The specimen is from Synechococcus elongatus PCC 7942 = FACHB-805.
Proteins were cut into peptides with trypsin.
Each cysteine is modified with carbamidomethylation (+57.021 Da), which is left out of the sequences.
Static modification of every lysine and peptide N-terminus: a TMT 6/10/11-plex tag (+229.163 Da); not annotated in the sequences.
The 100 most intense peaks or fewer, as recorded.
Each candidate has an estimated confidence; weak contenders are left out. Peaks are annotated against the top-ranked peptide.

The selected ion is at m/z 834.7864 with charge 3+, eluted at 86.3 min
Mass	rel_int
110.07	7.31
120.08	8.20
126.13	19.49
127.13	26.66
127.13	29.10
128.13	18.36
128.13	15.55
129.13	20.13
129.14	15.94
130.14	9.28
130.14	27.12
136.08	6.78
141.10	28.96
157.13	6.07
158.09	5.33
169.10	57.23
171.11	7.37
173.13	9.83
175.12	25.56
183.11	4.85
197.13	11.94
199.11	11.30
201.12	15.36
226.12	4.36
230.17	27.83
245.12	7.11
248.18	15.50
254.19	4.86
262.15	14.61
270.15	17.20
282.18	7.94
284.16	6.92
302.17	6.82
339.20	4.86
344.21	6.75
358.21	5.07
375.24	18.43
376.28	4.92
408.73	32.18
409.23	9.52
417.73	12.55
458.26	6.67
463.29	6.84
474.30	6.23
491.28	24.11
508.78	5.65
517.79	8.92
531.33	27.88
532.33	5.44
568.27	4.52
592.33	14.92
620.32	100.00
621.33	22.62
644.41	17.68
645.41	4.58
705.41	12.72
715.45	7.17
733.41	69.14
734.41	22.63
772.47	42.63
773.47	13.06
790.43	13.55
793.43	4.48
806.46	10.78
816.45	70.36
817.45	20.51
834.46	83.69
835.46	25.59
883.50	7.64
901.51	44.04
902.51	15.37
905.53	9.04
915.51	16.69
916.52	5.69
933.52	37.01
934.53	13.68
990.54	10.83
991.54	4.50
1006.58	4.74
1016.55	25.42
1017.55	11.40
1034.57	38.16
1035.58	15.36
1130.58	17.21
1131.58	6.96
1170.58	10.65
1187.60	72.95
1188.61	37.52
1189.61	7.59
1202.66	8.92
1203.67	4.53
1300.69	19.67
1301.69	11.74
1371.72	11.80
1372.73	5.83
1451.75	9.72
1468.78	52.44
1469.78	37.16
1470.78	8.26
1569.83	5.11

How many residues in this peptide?
Length: 23 residues.

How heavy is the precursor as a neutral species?
2501.337 Da [(m/z − 1.00728) × 3].

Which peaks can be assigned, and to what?
Imm-F = 120.08; reporter = 126.13; reporter = 127.13; reporter = 127.13; reporter = 128.13; reporter = 128.13; reporter = 129.13; reporter = 129.14; reporter = 130.14; reporter = 130.14; internal PA-CO = 141.10; y1-NH3 = 158.09; internal PA = 169.10; internal IG = 171.11; internal TV-CO = 173.13; y1 = 175.12; internal TV-H2O = 183.11; internal TP = 199.11; internal TV = 201.12; cleaved tag = 230.17; y2-NH3 = 245.12; y2 = 262.15; internal TPA = 270.15; internal PAI = 282.18; internal TVT-H2O = 284.16; internal TVT = 302.17; internal PAIG = 339.20; b2 = 344.21; y3-NH3 = 358.21; y3 = 375.24; a3 = 463.29; y4 = 474.30; b3 = 491.28; y5 = 531.33; y5+i = 532.33; internal PAIGND = 568.27; a4 = 592.33; b4 = 620.32; b4+i = 621.33; y6 = 644.41; y6+i = 645.41; a5 = 705.41; y7 = 715.45; b5 = 733.41; b5+i = 734.41; y8 = 772.47; y8+i = 773.47; b6-H2O = 816.45; b6-H2O+i = 817.45; y9-H2O = 883.50; y9 = 901.51; y9+i = 902.51; a7 = 905.53; b7-H2O = 915.51; b7-H2O+i = 916.52; b7 = 933.52; b7+i = 934.53; a8 = 1006.58; b8 = 1034.57; b8+i = 1035.58; y11 = 1130.58; y11+i = 1131.58; y12-NH3 = 1170.58; y12 = 1187.60; y12+i = 1188.61; y12+2i = 1189.61; b10 = 1202.66; b10+i = 1203.67; y13 = 1300.69; y13+i = 1301.69; y14 = 1371.72; y14+i = 1372.73; y15-NH3 = 1451.75; y15 = 1468.78; y15+i = 1469.78; y15+2i = 1470.78; y16 = 1569.83

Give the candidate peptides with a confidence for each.
GGFELTVTPAIGNDEGALGVISR
Conf.: very high, 99%

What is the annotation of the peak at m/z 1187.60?
At m/z 1187.60: y12, corresponding to the last 12 residues (GNDEGALGVISR), charge 1+.